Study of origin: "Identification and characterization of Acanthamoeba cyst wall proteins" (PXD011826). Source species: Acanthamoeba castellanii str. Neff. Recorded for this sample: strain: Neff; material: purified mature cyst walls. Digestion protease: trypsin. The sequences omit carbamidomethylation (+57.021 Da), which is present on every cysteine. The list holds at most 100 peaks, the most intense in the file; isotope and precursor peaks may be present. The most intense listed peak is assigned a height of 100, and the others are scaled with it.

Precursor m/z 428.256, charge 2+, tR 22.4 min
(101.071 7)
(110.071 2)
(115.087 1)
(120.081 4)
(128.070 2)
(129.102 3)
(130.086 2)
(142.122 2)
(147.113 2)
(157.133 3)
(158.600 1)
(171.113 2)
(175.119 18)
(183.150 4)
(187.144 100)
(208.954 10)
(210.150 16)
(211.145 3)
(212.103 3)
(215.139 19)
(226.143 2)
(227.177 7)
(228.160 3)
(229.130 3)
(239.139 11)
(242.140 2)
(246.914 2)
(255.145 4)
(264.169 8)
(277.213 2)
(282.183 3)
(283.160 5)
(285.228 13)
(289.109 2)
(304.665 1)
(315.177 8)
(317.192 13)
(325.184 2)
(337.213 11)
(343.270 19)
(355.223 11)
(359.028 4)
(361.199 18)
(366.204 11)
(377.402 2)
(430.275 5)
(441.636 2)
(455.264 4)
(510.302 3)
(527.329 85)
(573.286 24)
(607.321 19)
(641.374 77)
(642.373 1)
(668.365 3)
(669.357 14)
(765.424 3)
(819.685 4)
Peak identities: 175.12: y1, 317.19: y3, 430.28: y4, 527.33: y5, 264.17: y5(2+), 641.37: y6, 215.14: b2, 229.13: y2-17, 510.30: y5-17, 187.14: a2, 183.15: internal PL-28, 211.15: internal PL, 212.10: internal NP, 282.18: internal PLA, 642.37: y6 13C
Peptide call: TLNPLAAR
Confidence: very strong
Modifications: none | Chemical formula: C37H66N12O11 | Theoretical neutral mass: 854.4974 Da | Matched intensity: 56% | Backbone bonds with an ion: 5 of 7 | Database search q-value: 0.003 | Source protein: Proteasome (Prosome, macropain) 26S subunit, non ATPase, 32, putative (ACA1_369190, L8GZ19) | Location: 165-172 | Taxon: Acanthamoeba castellanii | Neutral mass: 854.497 Da